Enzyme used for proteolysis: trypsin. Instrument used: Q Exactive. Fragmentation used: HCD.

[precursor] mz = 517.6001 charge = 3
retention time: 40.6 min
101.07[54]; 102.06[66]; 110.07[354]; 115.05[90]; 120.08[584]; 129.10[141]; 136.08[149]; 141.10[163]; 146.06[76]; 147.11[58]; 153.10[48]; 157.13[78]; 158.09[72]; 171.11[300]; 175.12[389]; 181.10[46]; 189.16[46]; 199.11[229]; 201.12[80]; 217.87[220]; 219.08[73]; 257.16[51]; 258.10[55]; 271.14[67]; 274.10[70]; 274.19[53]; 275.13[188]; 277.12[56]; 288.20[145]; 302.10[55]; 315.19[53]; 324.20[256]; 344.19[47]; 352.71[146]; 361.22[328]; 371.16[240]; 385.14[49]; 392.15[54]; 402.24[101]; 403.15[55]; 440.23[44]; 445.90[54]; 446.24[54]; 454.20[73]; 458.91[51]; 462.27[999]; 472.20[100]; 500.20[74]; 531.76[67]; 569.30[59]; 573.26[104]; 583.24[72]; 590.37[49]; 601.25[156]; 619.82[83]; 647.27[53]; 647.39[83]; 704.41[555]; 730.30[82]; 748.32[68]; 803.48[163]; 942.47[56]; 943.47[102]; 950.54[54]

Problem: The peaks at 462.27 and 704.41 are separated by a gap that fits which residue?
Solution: The separation is 242.14, consistent with lysine (K) with a diglycine remnant of ubiquitin at residue mass 242.14.

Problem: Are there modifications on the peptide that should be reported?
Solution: Yes; a diglycine remnant of ubiquitin on K9.

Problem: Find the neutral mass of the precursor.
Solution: 1549.778 Da; that is (m/z − 1.00728) times 3.

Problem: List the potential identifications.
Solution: {"TPTGDEFVK[GG]TSVR": 0.99}

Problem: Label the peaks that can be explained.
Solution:
m/z 102.06: imm(E)
m/z 120.08: imm(F)
m/z 158.09: y1-NH3
m/z 171.11: a2
m/z 175.12: y1
m/z 181.10: b2-H2O
m/z 199.11: b2
m/z 257.16: y2-NH3
m/z 274.10: int(TGD)
m/z 274.19: y2
m/z 277.12: int(EF)
m/z 302.10: int(GDE)
m/z 344.19: y3-NH3
m/z 352.71: y5 2+
m/z 361.22: y3
m/z 371.16: int(PTGD)
m/z 392.15: int(DEF)
m/z 402.24: y6 2+
m/z 403.15: int(TGDE)
m/z 454.20: b5-H2O
m/z 462.27: y4
m/z 472.20: b5
m/z 500.20: int(PTGDE)
m/z 583.24: b6-H2O
m/z 601.25: b6
m/z 647.27: int(PTGDEF)
m/z 704.41: y5
m/z 730.30: b7-H2O
m/z 748.32: b7
m/z 803.48: y6
m/z 950.54: y7

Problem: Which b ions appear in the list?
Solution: b2, b5, b6 and b7.

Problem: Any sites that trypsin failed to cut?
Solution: The peptide contains none.

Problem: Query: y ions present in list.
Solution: y1, y2, y3, y4, y5, y6 and y7.

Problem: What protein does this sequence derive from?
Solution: DNA polymerase delta catalytic subunit (POLD1, P28340), residues 640 to 652.